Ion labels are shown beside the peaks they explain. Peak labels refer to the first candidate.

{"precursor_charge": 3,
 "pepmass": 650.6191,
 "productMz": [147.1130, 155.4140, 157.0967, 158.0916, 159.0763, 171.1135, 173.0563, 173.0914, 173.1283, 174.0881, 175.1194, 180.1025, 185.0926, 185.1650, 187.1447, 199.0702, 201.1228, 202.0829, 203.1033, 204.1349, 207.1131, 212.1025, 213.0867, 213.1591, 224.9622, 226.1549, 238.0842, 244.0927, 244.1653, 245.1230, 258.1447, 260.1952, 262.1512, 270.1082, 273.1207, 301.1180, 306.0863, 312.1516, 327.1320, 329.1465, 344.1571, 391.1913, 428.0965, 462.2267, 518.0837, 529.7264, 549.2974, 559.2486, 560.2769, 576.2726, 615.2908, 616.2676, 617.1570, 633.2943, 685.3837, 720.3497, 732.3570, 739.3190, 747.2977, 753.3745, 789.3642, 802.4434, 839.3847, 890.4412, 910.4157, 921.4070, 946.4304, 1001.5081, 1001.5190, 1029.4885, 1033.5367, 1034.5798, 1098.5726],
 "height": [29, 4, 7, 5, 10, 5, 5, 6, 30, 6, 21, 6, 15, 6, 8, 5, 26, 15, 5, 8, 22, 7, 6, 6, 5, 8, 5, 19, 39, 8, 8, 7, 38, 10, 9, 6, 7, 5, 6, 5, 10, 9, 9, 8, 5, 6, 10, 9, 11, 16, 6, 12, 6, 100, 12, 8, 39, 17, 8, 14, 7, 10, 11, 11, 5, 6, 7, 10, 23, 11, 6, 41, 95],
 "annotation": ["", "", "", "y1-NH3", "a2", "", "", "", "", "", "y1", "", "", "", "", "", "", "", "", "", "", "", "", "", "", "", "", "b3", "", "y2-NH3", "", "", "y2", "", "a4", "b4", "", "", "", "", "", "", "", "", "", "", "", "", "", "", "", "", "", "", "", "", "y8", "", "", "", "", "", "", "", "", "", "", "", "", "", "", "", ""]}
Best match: ADGGAASQDESSAAAAAAADSR [tentative]
Neutral mass: 1948.835 Da

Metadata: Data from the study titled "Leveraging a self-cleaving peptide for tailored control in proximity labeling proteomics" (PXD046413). The sample under study is from Homo sapiens. Sample details: material: cells; extract: streptavidin pull-down of biotinylated proteins. Proteins were cut into peptides with trypsin. Spectra were acquired on Q Exactive HF. Multiply charged fragments may be listed at their singly charged m/z, since the data were charge-deconvoluted.